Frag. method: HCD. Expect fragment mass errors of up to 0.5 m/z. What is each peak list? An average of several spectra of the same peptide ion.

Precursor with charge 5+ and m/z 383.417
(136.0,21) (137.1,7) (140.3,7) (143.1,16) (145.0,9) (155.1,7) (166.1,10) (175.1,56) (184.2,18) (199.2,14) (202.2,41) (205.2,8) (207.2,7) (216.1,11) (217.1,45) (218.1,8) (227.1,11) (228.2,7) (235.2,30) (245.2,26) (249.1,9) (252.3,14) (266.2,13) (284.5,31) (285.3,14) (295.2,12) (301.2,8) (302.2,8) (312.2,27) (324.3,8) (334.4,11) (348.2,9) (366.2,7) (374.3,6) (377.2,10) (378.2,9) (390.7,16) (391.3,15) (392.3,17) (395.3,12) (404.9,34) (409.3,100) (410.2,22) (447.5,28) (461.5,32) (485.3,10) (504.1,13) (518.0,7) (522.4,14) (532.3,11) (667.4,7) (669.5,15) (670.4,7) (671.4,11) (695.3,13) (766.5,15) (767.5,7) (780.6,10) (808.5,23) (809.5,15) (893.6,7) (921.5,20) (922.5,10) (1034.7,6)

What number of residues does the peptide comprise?
15 residues long.

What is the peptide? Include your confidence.
ILYHQEHLIPFIPHR (near certain, 99%)

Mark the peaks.
imm. Y at 136.0, y1 at 175.1, a2 at 199.2, y3(2+) at 205.2, b2 at 227.1, y2-NH3 at 295.2, y2 at 312.2, y3-NH3 at 392.3, y3 at 409.3, y3 isotope at 410.2, b7(2+) at 461.5, b8(2+) at 518.0, y4 at 522.4, y5 at 669.5, y5 isotope at 670.4, y6 at 766.5, b7 at 921.5, b7 isotope at 922.5, b8 at 1034.7

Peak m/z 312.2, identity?
The ion y2 gives the peak at m/z 312.2; it corresponds to the last 2 residues (HR), charge 1+.